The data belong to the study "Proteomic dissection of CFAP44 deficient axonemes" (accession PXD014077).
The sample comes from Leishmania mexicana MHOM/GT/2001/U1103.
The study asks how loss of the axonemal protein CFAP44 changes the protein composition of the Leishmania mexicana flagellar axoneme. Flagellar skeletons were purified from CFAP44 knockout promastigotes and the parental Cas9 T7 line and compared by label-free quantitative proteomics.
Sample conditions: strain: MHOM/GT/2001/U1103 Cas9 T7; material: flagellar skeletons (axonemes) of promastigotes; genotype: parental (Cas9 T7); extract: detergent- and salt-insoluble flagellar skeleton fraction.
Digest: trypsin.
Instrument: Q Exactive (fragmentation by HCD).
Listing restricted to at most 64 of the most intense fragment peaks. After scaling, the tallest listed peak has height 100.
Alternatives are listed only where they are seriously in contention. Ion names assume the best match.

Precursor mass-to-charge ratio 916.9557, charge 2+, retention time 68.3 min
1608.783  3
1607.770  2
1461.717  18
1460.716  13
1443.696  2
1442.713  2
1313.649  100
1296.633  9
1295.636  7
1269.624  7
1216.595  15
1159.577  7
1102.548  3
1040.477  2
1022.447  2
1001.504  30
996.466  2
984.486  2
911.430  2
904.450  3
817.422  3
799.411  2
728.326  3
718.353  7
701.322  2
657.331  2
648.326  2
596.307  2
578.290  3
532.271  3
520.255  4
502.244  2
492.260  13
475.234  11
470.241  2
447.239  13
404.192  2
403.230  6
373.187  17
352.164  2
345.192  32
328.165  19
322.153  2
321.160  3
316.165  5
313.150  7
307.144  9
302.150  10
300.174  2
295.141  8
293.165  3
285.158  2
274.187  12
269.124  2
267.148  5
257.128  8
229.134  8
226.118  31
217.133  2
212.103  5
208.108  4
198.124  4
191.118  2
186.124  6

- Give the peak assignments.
  274.187 [y_2 +VR], 403.230 [y_3 +E], 532.271 [y_4 +E], 718.353 [y_5 +W], 817.422 [y_6 +V], 904.450 [y_7 +S], 1001.504 [y_8 +P], 1102.548 [y_9 +T], 1159.577 [y_10 +G], 1216.595 [y_11 +G], 1313.649 [y_12 +P], 657.331 [y_12²⁺], 1460.716 [y_13 +F], 1607.770 [y_14 +F], 226.118 [b_3 +GPA], 373.187 [b_4 +F], 520.255 [b_5 +F], 701.322 [y_5-NH3], 799.411 [y_6-H2O], 984.486 [y_8-NH3], 1295.636 [y_12-H2O], 648.326 [y_12-H2O²⁺], 1442.713 [y_13-H2O], 1443.696 [y_13-NH3], 208.108 [b_3-H2O], 502.244 [b_5-H2O], 198.124 [a_3], 345.192 [a_4], 492.260 [a_5], 212.103 [internal PGG], 267.148 [internal FF-CO], 295.141 [internal FF], 302.150 [internal FPG], 313.150 [internal PGGT], 316.165 [internal PAF], 470.241 [internal PSVW], 728.326 [internal PSVWEE], 1296.633 [y_12-H2O isotope], 1461.717 [y_13 isotope], 1608.783 [y_14 isotope]

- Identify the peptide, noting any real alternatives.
  GPAFFPGGTPSVWEEVR
Estimated confidence: almost certain

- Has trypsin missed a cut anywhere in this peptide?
  No site was missed.